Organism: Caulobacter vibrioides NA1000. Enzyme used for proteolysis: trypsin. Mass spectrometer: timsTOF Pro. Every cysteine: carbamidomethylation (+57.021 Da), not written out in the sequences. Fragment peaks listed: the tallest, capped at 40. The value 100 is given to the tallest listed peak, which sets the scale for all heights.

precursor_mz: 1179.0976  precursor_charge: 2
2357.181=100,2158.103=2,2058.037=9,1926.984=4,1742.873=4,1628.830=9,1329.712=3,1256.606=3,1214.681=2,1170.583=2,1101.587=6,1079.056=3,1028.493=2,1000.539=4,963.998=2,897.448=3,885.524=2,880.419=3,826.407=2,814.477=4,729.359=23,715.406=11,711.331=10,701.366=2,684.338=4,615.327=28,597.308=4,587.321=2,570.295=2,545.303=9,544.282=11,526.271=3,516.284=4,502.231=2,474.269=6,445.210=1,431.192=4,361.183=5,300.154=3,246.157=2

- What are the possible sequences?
  EAVMLANPAMDITDAVVAALDAR
Conf.: 99%

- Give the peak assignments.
  246.157 (y2), 300.154 (b3), 361.183 (y3), 431.192 (b4), 474.269 (y4), 516.284 (a5), 526.271 (b5-H2O), 544.282 (b5), 545.303 (y5), 587.321 (a6), 597.308 (b6-H2O), 615.327 (b6), 701.366 (a7), 715.406 (y7), 729.359 (b7), 814.477 (y8), 826.407 (b8), 880.419 (b9-NH3), 885.524 (y9), 897.448 (b9), 963.998 (y19++), 1000.539 (y10), 1028.493 (b10), 1079.056 (y21++), 1101.587 (y11), 1170.583 (precursor-NH3++), 1214.681 (y12), 1256.606 (b12), 1329.712 (y13), 1628.830 (y16), 1742.873 (y17), 1926.984 (y19), 2058.037 (y20), 2357.181 (precursor)

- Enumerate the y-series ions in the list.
  y2, y3, y4, y5, y7, y8, y9, y10, y11, y12, y13, y16, y17, y19, y20 and y21.

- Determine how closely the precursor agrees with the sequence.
  The computed m/z is 1179.0956; the error is therefore +1.7 ppm.

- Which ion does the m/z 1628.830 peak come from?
  For m/z 1628.830, the assignment is y16: the last 16 residues (PAMDITDAVVAALDAR), charge 1+.

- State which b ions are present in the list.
  b3, b4, b5, b6, b7, b8, b9, b10 and b12.